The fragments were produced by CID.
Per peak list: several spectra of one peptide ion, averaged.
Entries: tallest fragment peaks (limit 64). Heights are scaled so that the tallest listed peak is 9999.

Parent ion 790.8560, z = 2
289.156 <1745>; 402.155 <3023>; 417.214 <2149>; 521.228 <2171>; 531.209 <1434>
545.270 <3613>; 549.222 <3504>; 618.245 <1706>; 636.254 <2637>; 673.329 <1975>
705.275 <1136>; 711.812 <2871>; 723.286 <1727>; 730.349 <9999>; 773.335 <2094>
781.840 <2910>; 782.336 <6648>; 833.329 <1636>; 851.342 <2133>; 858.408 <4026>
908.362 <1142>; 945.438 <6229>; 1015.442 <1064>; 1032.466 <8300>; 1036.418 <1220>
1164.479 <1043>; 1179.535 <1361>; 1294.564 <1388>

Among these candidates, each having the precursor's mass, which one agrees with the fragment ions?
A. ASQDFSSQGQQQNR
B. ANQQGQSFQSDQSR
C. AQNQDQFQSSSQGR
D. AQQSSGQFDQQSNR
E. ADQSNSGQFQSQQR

It is A, ASQDFSSQGQQQNR.

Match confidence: 99%
Assignments: 289.156 = y2, 417.214 = y3, 545.270 = y4, 673.329 = y5, 730.349 = y6, 858.408 = y7, 945.438 = y8, 1032.466 = y9, 1179.535 = y10, 1294.564 = y11, 711.812 = y12++, 402.155 = b4, 549.222 = b5, 636.254 = b6, 723.286 = b7, 851.342 = b8, 908.362 = b9, 1036.418 = b10, 1164.479 = b11, 1015.442 = y9-NH3, 531.209 = b5-H2O, 618.245 = b6-H2O, 705.275 = b7-H2O, 833.329 = b8-H2O, 521.228 = a5, 781.840 = prec-H2O++, 782.336 = prec-NH3++